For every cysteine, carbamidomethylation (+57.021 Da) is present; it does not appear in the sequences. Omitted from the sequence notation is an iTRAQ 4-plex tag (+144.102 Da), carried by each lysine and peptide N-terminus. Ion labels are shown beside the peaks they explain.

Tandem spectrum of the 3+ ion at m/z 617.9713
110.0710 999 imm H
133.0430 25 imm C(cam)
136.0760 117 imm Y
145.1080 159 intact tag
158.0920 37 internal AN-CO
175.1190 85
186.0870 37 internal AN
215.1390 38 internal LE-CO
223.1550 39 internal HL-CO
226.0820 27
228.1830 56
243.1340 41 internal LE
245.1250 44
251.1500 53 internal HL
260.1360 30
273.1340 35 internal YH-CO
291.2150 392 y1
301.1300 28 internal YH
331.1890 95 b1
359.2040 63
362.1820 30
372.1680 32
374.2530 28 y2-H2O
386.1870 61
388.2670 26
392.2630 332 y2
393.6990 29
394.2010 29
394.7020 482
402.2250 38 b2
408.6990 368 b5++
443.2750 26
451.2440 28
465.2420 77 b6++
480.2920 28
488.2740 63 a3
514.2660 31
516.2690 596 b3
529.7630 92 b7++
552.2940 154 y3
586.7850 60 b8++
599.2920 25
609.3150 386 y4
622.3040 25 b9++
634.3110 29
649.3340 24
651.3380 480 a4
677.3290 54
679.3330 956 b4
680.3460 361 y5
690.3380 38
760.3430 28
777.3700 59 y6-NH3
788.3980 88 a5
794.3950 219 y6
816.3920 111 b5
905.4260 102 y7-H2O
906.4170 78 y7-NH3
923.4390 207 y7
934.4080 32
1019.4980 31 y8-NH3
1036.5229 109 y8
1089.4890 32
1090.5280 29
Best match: WANYHLENAGCTK (almost certain, 99%)
Formula: C76[13C]6H122N22[15N]2O23S | Calculated mass: 1850.8977 Da | Mass error: -3.1 ppm | Bonds covered: 12 of 12 | From protein: Plastin-2 (Lcp1, Q61233) | Organism: Mus musculus | Measured neutral mass: 1850.892 Da | Order not shown by the fragments: none

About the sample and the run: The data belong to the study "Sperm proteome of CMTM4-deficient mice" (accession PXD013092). organism=Mus musculus. Recorded for this sample: material: sperm; itraq mix: Cmtm4 knockout and wild type. The protein sample was treated with trypsin for digestion. Mass spectrometer used: Q Exactive.